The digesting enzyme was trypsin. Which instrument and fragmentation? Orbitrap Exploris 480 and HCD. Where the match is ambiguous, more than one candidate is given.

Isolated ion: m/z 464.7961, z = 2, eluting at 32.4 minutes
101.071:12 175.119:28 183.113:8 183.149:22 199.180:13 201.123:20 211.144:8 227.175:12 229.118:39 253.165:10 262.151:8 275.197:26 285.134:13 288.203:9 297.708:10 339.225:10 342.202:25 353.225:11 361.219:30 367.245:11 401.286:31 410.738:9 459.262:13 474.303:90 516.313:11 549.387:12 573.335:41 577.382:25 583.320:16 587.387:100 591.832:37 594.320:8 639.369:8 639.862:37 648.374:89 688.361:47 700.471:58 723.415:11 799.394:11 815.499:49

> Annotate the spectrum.
175.119 is y1 | 262.151 is y2 | 361.219 is y3 | 474.303 is y4 | 587.387 is y5 | 700.471 is y6 | 815.499 is y7 | 229.118 is b2 | 342.202 is b3 | 201.123 is a2 | 199.180 is internal-IL-28 | 227.175 is internal-IL

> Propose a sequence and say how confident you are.
1) LDILLVSR - high

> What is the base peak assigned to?
Identity of m/z 587.387: y5 - the last 5 residues (LLVSR), charge 1+.

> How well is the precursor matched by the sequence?
A theoretical m/z of 464.7949 puts the error at +2.5 ppm.